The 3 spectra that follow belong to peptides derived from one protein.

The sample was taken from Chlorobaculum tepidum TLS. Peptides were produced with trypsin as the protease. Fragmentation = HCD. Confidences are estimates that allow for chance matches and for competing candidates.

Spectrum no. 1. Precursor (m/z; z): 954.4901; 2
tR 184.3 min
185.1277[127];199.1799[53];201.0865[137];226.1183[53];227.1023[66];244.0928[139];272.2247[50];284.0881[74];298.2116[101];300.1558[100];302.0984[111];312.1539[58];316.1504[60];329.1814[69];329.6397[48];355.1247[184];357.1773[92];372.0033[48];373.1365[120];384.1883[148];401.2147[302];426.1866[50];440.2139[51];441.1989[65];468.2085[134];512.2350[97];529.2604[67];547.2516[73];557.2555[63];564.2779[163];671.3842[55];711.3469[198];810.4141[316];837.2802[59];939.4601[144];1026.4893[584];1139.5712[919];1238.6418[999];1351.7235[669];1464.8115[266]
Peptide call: AEGDALLVLSEVFYPER
Confidence: confident
Peak annotations:
internal-AL 185.1277
b2 201.0865
internal-PE 227.1023
internal-GDA 244.0928
internal-EGD-H2O 284.0881
internal-ALL 298.2116
internal-DAL 300.1558
internal-EGD 302.0984
internal-SEV 316.1504
b4-H2O 355.1247
internal-GDAL 357.1773
b4 373.1365
y3-NH3 384.1883
y3 401.2147
a6 529.2604
y4-NH3 547.2516
b6 557.2555
y4 564.2779
y5 711.3469
y6 810.4141
y7 939.4601
y8 1026.4893
y9 1139.5712
y10 1238.6418
y11 1351.7235
y12 1464.8115

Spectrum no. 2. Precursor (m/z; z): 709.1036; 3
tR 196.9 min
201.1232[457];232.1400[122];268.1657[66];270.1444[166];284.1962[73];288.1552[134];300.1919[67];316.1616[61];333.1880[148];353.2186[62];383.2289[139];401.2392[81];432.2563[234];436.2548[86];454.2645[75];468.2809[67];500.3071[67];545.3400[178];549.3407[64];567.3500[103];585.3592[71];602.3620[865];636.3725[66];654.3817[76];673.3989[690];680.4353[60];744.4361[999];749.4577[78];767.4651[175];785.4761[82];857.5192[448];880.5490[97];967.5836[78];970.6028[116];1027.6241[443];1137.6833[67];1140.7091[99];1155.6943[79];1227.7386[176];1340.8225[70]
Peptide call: TVSLVATLLSIGLIAAGIVTGR
Confidence: confident
Peak annotations:
b2 201.1232
y2 232.1400
b3-H2O 270.1444
internal-LVA 284.1962
b3 288.1552
internal-VSL 300.1919
y3-NH3 316.1616
y3 333.1880
b4-H2O 383.2289
b4 401.2392
y4 432.2563
b5 500.3071
y5 545.3400
y6 602.3620
b7-H2O 654.3817
y7 673.3989
y8 744.4361
b8-H2O 767.4651
b8 785.4761
y9 857.5192
b9-H2O 880.5490
b10-H2O 967.5836
y10 970.6028
y11 1027.6241
b12-H2O 1137.6833
y12 1140.7091
b12 1155.6943
y13 1227.7386
y14 1340.8225

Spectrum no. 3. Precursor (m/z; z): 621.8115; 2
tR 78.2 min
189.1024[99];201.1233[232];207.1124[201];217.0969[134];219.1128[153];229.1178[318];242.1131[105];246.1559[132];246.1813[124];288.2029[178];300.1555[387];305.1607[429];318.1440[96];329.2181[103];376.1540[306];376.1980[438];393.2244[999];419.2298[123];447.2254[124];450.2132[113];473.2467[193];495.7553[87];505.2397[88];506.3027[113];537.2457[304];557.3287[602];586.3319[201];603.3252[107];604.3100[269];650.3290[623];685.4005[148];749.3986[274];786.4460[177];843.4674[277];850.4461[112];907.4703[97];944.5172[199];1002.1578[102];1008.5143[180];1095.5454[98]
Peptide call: FSTGTVLSM(ox)QR
Confidence: confident
Peak annotations:
a2 207.1124
b2-H2O 217.0969
b3-H2O 318.1440
internal-VLSM(ox) 447.2254
y3 450.2132
y4-CH4SO 473.2467
y9-H2O++ 495.7553
y4 537.2457
y5-CH4SO 586.3319
y5 650.3290
y6-CH4SO 685.4005
y6 749.3986
y7-CH4SO 786.4460
y8-CH4SO 843.4674
y7 850.4461
y8 907.4703
y9-CH4SO 944.5172
y9 1008.5143
y10 1095.5454

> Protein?
YfhO family protein (CT2205, Q8KAF7).

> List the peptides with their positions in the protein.
FSTGTVLSMQR (678-688), AEGDALLVLSEVFYPER (699-715), TVSLVATLLSIGLIAAGIVTGR (760-781).

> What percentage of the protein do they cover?
50 of 793 residues (6%).